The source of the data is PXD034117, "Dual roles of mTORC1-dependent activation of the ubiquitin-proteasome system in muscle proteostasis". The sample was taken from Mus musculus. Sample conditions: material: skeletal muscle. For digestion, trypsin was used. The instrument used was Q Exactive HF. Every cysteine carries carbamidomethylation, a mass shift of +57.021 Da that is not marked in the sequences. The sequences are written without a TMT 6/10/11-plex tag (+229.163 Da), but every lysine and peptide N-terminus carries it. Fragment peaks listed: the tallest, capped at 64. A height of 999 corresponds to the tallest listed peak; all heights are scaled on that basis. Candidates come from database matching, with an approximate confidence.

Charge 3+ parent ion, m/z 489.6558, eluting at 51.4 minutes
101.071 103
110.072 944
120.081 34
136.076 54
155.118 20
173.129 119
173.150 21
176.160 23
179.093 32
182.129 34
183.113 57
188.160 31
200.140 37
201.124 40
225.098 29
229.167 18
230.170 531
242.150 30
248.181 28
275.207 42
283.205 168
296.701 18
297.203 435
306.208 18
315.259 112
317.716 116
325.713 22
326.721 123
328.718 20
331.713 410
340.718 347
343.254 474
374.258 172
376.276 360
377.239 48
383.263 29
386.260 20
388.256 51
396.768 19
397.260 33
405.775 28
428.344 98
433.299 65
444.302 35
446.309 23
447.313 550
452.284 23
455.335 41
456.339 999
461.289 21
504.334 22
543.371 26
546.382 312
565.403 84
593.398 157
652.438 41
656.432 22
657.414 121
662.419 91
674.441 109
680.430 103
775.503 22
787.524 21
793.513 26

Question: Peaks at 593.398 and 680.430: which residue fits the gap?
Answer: Gap: 87.032 | Match: serine (S) | Residue mass: 87.032

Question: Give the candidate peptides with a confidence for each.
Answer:
#1 LLHSLQVAK - near certain, 99%

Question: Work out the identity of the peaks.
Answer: 376.276 -> y1, 447.313 -> y2, 546.382 -> y3, 674.441 -> y4, 787.524 -> y5, 343.254 -> b1, 456.339 -> b2, 593.398 -> b3, 297.203 -> b3++, 680.430 -> b4, 340.718 -> b4++, 793.513 -> b5, 397.260 -> b5++, 461.289 -> b6++, 656.432 -> y4-H2O, 657.414 -> y4-NH3, 662.419 -> b4-H2O, 331.713 -> b4-H2O++, 775.503 -> b5-H2O, 388.256 -> b5-H2O++, 452.284 -> b6-H2O++, 315.259 -> a1, 428.344 -> a2, 565.403 -> a3, 652.438 -> a4, 173.129 -> internal SL-CO, 183.113 -> internal SL-H2O, 201.124 -> internal SL, 225.098 -> internal HS, 242.150 -> internal LQ, 101.071 -> immonium Q, 110.072 -> immonium H, 230.170 -> tag ion

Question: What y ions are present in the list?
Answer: y1, y2, y3, y4 and y5.